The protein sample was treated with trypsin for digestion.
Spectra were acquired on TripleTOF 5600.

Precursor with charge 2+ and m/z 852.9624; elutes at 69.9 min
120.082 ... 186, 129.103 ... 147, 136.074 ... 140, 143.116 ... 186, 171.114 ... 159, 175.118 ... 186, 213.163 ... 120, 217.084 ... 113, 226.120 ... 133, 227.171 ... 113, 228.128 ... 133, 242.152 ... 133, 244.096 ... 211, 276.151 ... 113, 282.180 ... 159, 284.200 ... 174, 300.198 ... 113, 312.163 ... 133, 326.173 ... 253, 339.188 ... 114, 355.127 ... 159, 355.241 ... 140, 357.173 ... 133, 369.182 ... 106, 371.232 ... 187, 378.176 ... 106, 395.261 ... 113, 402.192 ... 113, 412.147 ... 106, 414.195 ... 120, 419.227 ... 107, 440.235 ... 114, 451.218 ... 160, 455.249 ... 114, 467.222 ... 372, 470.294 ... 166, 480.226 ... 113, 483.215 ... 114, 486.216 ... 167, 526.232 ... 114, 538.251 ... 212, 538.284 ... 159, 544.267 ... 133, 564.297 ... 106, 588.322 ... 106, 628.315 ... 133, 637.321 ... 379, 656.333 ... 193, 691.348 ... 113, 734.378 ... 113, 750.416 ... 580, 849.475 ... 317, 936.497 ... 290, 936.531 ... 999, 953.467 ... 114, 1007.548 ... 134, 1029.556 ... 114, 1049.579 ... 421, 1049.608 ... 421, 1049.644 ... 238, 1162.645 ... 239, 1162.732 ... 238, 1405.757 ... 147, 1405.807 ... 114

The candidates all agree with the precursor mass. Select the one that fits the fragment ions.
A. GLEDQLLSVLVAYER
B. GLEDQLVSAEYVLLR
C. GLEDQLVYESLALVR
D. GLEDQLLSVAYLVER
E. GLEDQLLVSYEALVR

A - GLEDQLLSVLVAYER. Matching b and y ions: 11 for A, 5 for B, 5 for C, 8 for D and 8 for E.

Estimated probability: 99%
Peaks accounted for: y_1 at 175.118; y_3 at 467.222; y_4 at 538.251; y_5 at 637.321; y_6 at 750.416; y_7 at 849.475; y_8 at 936.531; y_9 at 1049.608; y_12 at 1405.757; b_2 at 171.114; b_6 at 656.333; a_2 at 143.116; internal-DQL at 357.173; internal-LEDQ at 486.216; immonium Y at 136.074